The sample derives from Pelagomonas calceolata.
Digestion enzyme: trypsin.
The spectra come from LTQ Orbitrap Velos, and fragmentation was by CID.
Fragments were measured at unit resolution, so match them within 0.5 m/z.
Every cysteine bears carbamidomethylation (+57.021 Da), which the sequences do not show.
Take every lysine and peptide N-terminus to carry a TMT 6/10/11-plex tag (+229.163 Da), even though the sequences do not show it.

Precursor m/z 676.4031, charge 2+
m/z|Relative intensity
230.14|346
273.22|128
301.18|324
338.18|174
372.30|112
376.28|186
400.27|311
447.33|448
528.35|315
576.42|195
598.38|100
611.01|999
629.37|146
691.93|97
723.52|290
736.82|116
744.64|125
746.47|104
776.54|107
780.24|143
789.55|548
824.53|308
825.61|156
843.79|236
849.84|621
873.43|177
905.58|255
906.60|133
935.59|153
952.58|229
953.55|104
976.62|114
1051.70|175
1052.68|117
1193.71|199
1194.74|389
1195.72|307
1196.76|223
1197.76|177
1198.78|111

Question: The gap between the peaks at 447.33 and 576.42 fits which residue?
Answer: The peaks are 129.09 apart, matching glutamate (E) with residue mass 129.04.

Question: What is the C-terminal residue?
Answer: Lysine [K].

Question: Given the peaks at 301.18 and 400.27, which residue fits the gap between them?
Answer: The spacing comes out at 99.09. That corresponds to valine (V), residue mass 99.07.

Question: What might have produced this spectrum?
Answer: AVQTFEAK [secure]

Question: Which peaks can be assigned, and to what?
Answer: y1 376.28 | y2 447.33 | y3 576.42 | y4 723.52 | y5 824.53 | y6 952.58 | y7 1051.70 | b1 301.18 | b2 400.27 | b3 528.35 | b4 629.37 | b5 776.54 | b6 905.58 | b7 976.62 | y6-NH3 935.59 | a1 273.22 | a2 372.30 | y5 iso1 825.61 | b6 iso1 906.60 | y6 iso1 953.55 | y7 iso1 1052.68

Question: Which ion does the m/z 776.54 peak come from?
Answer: m/z 776.54 is assigned as b5, that is, the first 5 residues (AVQTF), charge 1+.

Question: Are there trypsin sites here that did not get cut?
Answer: Zero.

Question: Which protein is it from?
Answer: Uncharacterized protein (PECAL_3P08070, A0A8J2SQL0), residues 521 to 528 (other genes whose proteins hold it: 1).

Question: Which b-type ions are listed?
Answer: b1, b2, b3, b4, b5, b6 and b7.